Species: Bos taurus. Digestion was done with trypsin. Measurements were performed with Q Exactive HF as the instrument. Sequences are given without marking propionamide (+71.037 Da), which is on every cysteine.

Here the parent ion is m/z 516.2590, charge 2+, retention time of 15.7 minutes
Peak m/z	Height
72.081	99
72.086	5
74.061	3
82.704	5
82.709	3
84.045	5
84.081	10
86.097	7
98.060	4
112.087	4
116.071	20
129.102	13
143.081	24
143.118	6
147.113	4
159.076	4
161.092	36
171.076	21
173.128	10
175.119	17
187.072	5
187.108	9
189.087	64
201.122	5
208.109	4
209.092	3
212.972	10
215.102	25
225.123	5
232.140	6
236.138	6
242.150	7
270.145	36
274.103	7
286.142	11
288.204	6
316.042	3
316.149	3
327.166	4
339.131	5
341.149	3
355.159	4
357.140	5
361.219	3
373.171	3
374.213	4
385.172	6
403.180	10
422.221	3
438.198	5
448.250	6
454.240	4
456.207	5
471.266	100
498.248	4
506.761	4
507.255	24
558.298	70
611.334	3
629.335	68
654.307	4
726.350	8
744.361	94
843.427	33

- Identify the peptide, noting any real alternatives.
  - STVDASPAAGR - very high, 99%

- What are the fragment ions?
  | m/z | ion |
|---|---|
| 72.081 | Imm-V |
| 74.061 | Imm-T |
| 112.087 | Imm-R-NH3 |
| 143.081 | internal AA |
| 159.076 | internal AS |
| 161.092 | a2 |
| 171.076 | b2-H2O |
| 173.128 | internal TV-CO |
| 175.119 | y1 |
| 187.072 | internal DA |
| 187.108 | internal VD-CO |
| 189.087 | b2 |
| 201.122 | internal TV |
| 215.102 | internal VD |
| 232.140 | y2 |
| 236.138 | y5^2 |
| 270.145 | b3-H2O |
| 274.103 | internal DAS |
| 286.142 | internal VDA |
| 316.149 | internal TVD |
| 327.166 | internal ASPA |
| 373.171 | internal VDAS |
| 374.213 | y4 |
| 385.172 | b4-H2O |
| 403.180 | b4 |
| 422.221 | y9^2 |
| 454.240 | y5-NH3 |
| 456.207 | b5-H2O |
| 471.266 | y5 |
| 507.255 | p-H2O^2 |
| 558.298 | y6 |
| 629.335 | y7 |
| 726.350 | y8-H2O |
| 744.361 | y8 |
| 843.427 | y9 |